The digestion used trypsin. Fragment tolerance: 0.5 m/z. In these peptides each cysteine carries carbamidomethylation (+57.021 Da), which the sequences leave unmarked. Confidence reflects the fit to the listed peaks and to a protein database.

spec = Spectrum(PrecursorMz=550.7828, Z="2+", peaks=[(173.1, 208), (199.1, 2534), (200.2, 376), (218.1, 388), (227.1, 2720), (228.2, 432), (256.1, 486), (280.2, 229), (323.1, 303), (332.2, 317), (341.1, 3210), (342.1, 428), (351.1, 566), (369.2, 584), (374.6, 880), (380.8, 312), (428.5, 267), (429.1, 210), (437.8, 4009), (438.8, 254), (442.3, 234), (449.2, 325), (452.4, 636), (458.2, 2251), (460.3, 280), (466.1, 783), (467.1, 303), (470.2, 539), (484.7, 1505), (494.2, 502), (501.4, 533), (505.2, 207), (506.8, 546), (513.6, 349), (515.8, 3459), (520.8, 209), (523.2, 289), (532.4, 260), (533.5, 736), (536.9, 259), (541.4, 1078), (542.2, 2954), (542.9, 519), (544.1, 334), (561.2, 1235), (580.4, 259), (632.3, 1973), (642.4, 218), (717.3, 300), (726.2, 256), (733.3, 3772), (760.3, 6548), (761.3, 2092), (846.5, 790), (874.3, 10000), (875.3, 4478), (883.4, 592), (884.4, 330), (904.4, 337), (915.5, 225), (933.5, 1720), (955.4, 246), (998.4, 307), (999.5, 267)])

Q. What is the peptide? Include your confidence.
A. IINPNTDDAK
ID confidence: probable

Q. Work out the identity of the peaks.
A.
- 199.1: a2+
- 218.1: y2+
- 227.1: b2+
- 323.1: b3-H2O+
- 341.1: b3+
- 437.8: y8++
- 494.2: y9++
- 760.3: y7+
- 761.3: y7+ M+1
- 874.3: y8+
- 875.3: y8+ M+1
- 883.4: b8+
- 884.4: b8+ M+1

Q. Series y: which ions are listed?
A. y2, y7, y8 and y9.